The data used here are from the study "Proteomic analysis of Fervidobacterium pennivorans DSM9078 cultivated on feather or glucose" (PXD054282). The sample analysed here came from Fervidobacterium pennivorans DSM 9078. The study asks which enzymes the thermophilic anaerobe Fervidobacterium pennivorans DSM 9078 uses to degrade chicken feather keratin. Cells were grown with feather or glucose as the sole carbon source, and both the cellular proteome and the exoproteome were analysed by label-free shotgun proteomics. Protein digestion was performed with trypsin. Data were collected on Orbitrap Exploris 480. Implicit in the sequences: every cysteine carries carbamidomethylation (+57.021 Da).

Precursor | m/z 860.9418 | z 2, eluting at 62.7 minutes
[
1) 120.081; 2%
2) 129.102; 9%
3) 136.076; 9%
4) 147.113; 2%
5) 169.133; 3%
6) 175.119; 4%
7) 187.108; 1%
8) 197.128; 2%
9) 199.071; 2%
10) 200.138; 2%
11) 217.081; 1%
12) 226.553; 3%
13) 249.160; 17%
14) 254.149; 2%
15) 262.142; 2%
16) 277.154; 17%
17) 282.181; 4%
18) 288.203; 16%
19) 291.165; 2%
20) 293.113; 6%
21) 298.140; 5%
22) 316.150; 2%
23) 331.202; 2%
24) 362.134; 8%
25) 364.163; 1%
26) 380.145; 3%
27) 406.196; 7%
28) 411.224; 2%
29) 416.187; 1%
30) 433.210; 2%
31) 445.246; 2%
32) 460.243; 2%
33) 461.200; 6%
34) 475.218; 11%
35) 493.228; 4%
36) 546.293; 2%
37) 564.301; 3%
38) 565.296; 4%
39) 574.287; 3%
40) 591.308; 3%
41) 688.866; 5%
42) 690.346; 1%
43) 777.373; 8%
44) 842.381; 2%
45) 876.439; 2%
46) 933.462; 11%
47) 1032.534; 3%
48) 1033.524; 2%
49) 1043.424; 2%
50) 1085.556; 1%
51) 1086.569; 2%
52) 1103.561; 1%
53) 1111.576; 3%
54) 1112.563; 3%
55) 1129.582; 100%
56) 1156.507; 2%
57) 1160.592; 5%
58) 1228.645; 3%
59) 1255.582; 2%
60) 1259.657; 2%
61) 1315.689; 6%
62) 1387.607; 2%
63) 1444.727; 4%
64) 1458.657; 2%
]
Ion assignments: 175.119 = y1+ +R, 288.203 = y2+ +L, 591.308 = y5+ +TSD, 777.373 = y7+ +GE, 876.439 = y8+ +V, 933.462 = y9+ +G, 1032.534 = y10+ +V, 1129.582 = y11+ +P, 565.296 = y11++, 1228.645 = y12+ +V, 1315.689 = y13+ +S, 1444.727 = y14+ +E, 277.154 = b2+ +IY, 406.196 = b3+ +E, 493.228 = b4+ +S, 1111.576 = y11-H2O+, 475.218 = b4-H2O+, 574.287 = b5-H2O+, 1112.563 = b11-H2O+, 249.160 = a2+, 169.133 = internal-VP-CO, 187.108 = internal-SV, 197.128 = internal-VP, 199.071 = internal-ES-H2O, 217.081 = internal-ES, 254.149 = internal-PVG, 293.113 = internal-YE, 298.140 = internal-ESV-H2O, 316.150 = internal-ESV, 362.134 = internal-YES-H2O, 380.145 = internal-YES, 136.076 = imm(Y)
Match: IYESVPVGVGETSDLR
Conf.: high
Mods: none; Molecular formula: C75H121N19O27; Precursor error: +0.6 ppm; Bonds covered: 11 of 15; Taxon: Fervidobacterium pennivorans